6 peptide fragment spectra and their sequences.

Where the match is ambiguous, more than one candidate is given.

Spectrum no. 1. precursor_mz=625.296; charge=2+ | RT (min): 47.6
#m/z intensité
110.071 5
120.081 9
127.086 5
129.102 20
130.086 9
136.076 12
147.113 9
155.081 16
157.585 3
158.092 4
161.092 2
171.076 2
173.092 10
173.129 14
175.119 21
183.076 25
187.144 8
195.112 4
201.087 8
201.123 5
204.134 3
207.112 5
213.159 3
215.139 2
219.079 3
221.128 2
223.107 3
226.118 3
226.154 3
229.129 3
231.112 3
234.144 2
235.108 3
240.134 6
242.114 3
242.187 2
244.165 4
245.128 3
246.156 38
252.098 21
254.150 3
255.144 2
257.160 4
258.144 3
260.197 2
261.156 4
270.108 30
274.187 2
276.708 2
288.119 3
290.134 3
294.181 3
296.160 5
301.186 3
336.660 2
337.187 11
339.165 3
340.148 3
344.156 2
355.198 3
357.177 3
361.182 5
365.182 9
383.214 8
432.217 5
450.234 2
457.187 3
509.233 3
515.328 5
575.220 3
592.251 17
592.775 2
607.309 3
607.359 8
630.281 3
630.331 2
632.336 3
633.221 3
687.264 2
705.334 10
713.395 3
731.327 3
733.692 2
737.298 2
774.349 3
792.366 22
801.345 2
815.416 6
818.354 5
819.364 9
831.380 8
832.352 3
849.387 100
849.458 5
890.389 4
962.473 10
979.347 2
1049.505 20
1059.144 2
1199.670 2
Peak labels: y1 +R at 175.119 | y2 +A at 246.156 | y3 +D at 361.182 | y4 +A at 432.217 | y5 +C(+57.02) at 592.251 | y6 +L at 705.334 | y7 +S at 792.366 | y8 +G at 849.387 | y9 +I at 962.473 | y10 +S at 1049.505 | b2 +(+42.01)-SA at 201.087 | b3 +S at 288.119 | y1-NH3 at 158.092 | y2-NH3 at 229.129 | y3-NH3 at 344.156 | y5-NH3 at 575.220 | y7-H2O at 774.349 | y8-H2O at 831.380 | b2-H2O at 183.076 | b3-H2O at 270.108 | a2 at 173.092 | internal SI-CO at 173.129 | internal SI at 201.123 | internal SIG-H2O at 240.134 | internal SIG at 258.144
Possible peptides:
  (+42.01)-SASIGSLC(+57.02)ADAR (99%)
Source protein: Myelin proteolipid protein (PLP1, P60201); Position in protein: 194-205

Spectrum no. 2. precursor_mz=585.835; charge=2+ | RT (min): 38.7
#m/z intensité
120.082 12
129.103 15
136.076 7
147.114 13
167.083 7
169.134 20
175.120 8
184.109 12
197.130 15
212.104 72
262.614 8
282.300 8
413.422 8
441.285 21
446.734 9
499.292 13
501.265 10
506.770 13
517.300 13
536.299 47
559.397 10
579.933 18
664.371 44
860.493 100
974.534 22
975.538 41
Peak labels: y1 +K at 147.114 | y4 +LEQ at 517.300 | y5 +F at 664.371 | y7 +PV at 860.493 | y8 +N at 974.534 | y9^2 +P at 536.299 | b2 +VP at 197.130 | y1-H2O at 129.103 | y4-H2O at 499.292 | a2 at 169.134 | internal PN-CO at 184.109 | internal PN at 212.104 | immonium F at 120.082
Possible peptides:
  VPNPVFLEQK (99%)
Source protein: Lanosterol 14-alpha demethylase (CYP51A1, Q16850); Position in protein: 153-162

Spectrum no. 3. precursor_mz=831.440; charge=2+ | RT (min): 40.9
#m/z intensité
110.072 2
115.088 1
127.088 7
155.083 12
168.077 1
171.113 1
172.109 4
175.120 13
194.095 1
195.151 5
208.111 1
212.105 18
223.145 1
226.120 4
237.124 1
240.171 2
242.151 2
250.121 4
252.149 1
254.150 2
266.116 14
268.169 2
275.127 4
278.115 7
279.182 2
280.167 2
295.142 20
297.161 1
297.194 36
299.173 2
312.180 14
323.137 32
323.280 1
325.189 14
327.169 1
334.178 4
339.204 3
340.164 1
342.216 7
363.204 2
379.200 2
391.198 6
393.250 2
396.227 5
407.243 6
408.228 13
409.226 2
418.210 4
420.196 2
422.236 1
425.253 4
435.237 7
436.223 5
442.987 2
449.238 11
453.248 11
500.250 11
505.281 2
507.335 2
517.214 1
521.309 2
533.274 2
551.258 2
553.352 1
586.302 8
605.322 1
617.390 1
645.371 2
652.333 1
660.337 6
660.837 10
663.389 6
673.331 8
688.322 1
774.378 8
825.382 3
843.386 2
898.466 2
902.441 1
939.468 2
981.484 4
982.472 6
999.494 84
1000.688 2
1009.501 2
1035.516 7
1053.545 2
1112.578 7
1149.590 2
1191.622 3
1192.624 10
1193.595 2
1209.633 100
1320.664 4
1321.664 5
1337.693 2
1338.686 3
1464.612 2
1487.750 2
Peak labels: y1 +R at 175.120 | y2 +H at 312.180 | y3 +H at 449.238 | y4 +H at 586.302 | y5 +S at 673.331 | y6 +T at 774.378 | y7 +Q at 902.441 | y8 +P at 999.494 | y8^2 at 500.250 | y9 +L at 1112.578 | y10 +P at 1209.633 | y10^2 at 605.322 | y11 +Q at 1337.693 | b2 +GP at 155.083 | b3 +G at 212.105 | b4 +L at 325.189 | b5 +Q at 453.248 | b7 +PL at 663.389 | b14 at 1487.750 | y8-H2O at 981.484 | y8-NH3 at 982.472 | y10-H2O at 1191.622 | y11-NH3 at 1320.664 | y11-NH3^2 at 660.837 | b3-H2O at 194.095 | b5-H2O at 435.237 | b5-NH3 at 436.223 | b6-NH3 at 533.274 | b7-H2O at 645.371 | a2 at 127.088 | a4 at 297.194 | a5 at 425.253 | internal GL at 171.113 | internal QP at 226.120 | internal LQ at 242.151 | internal PGL at 268.169 | internal HH at 275.127 | internal GLQ at 299.173 | internal PQT at 327.169 | internal LQP at 339.204 | internal PGLQ at 396.227 | internal PQTSH at 551.258 | internal PQTSHH at 688.322 | immonium H at 110.072 | y11-NH3 isotope at 1321.664 | y11 isotope at 1338.686
Possible peptides:
  GPGLQPLPQTSHHHR (99%)
Source protein: Insulin-like 3 (INSL3, P51460); Position in protein: 88-102

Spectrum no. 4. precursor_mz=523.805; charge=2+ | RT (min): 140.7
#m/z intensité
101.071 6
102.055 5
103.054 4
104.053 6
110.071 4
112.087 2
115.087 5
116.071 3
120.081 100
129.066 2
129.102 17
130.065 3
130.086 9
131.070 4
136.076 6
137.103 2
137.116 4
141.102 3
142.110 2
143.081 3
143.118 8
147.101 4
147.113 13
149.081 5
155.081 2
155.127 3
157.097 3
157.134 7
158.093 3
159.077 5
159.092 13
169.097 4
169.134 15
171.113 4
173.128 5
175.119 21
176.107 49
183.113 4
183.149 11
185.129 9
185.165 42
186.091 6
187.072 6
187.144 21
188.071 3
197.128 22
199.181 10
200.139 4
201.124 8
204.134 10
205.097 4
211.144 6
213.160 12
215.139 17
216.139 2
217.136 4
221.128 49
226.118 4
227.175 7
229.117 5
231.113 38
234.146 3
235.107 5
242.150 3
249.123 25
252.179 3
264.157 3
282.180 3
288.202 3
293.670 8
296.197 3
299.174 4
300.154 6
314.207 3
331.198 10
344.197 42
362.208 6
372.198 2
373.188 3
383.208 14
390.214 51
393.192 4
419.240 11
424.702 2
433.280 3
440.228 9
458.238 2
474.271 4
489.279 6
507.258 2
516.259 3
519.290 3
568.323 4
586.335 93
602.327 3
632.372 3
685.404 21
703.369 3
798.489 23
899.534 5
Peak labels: y1 +K at 147.113 | y2 +G at 204.134 | y3 +W at 390.214 | y4 +V at 489.279 | y5 +P at 586.335 | y5^2 at 293.670 | y6 +V at 685.404 | y7 +L at 798.489 | y8 +T at 899.534 | b2 +FT at 249.123 | b3 +L at 362.208 | y1-H2O at 129.102 | y1-NH3 at 130.086 | y3-NH3 at 373.188 | b2-H2O at 231.113 | b3-H2O at 344.197 | a2 at 221.128 | internal VP-CO at 169.134 | internal LV-CO at 185.165 | internal TL-CO at 187.144 | internal VP at 197.128 | internal LV at 213.160 | internal TL at 215.139 | internal VPV at 296.197 | internal TLV at 314.207 | internal PVW at 383.208 | internal PVWG at 440.228 | immonium F at 120.081 | immonium W at 159.092
Possible peptides:
  FTLVPVWGK (99%)
Source protein: Biotinidase (BTD, P43251); Position in protein: 403-411

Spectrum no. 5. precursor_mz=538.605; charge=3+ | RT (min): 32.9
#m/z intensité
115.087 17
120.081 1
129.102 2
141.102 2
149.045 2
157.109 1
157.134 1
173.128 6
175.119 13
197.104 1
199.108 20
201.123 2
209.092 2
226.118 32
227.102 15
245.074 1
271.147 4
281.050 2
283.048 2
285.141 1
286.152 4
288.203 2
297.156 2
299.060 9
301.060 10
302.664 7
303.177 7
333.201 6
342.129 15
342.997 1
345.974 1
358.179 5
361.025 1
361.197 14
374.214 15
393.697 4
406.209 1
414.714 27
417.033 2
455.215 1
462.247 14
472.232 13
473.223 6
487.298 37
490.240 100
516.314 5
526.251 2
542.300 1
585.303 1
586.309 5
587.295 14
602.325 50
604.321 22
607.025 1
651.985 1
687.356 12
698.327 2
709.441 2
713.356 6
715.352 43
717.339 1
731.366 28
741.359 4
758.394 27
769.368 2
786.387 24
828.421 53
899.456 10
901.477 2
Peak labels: y1 +R at 175.119 | y2 +Q at 303.177 | y3 +A at 374.214 | y4 +L at 487.298 | y5 +D at 602.325 | y6 +E at 731.366 | y7 +P at 828.421 | y7^2 at 414.714 | y8 +A at 899.456 | b3 +RGF at 361.197 | b4 +E at 490.240 | b5 +P at 587.295 | b6 +Q at 715.352 | b6^2 at 358.179 | b7 +A at 786.387 | b7^2 at 393.697 | y1-H2O at 157.109 | y2-NH3 at 286.152 | y5-NH3 at 585.303 | y6-H2O at 713.356 | b2-NH3 at 197.104 | b4-H2O at 472.232 | b5-H2O^2 at 285.141 | b6-NH3 at 698.327 | b7-NH3 at 769.368 | a3 at 333.201 | a4 at 462.247 | a6 at 687.356 | a7 at 758.394 | internal EP-CO at 199.108 | internal EP-H2O at 209.092 | internal PQ at 226.118 | internal EP at 227.102 | internal ED at 245.074 | internal PQA at 297.156 | internal PED at 342.129 | internal PEDL at 455.215 | internal PEDLA at 526.251 | immonium F at 120.081
Possible peptides:
  RGFEPQAPEDLAQR (99%)
Source protein: DNA-directed RNA polymerase II subunit GRINL1A (POLR2M, P0CAP2); Position in protein: 6-19

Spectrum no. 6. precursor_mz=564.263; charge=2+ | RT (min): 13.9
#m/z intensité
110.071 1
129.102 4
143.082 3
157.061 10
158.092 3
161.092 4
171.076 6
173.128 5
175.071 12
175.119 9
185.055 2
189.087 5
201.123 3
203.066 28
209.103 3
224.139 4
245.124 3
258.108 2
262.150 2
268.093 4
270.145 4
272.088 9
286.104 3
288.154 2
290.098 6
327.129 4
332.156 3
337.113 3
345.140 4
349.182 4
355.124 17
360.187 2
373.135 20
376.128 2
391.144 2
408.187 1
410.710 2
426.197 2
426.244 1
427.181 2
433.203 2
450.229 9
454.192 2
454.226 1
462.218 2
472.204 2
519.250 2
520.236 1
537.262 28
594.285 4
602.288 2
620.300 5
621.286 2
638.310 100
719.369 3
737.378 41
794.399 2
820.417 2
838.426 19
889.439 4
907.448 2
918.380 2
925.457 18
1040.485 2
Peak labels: y1 +R at 175.119 | y2 +S at 262.150 | y3 +S at 349.182 | y4 +T at 450.229 | y5 +S at 537.262 | y6 +T at 638.310 | y7 +V at 737.378 | y8 +T at 838.426 | y9 +S at 925.457 | y10 +D at 1040.485 | b2 +SD at 203.066 | b3 +S at 290.098 | b4 +T at 391.144 | y1-NH3 at 158.092 | y2-NH3 at 245.124 | y3-NH3 at 332.156 | y4-NH3 at 433.203 | y5-H2O at 519.250 | y5-NH3 at 520.236 | y6-H2O at 620.300 | y6-NH3 at 621.286 | y7-H2O at 719.369 | y7-H2O^2 at 360.187 | y8-H2O at 820.417 | y8-H2O^2 at 410.710 | y9-H2O at 907.448 | y9-H2O^2 at 454.226 | b2-H2O at 185.055 | b3-H2O at 272.088 | b4-H2O at 373.135 | b5-H2O at 472.204 | a2 at 175.071 | internal ST-CO at 161.092 | internal ST-H2O at 171.076 | internal TV-CO at 173.128 | internal ST at 189.087 | internal TV at 201.123 | internal STV-H2O at 270.145 | internal STV at 288.154
Possible peptides:
  SDSTVTSTSSR (99%)
Source protein: Nidogen-2 (NID2, Q14112); Position in protein: 673-683

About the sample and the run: The sample was taken from Homo sapiens. Ions fragmented via HCD.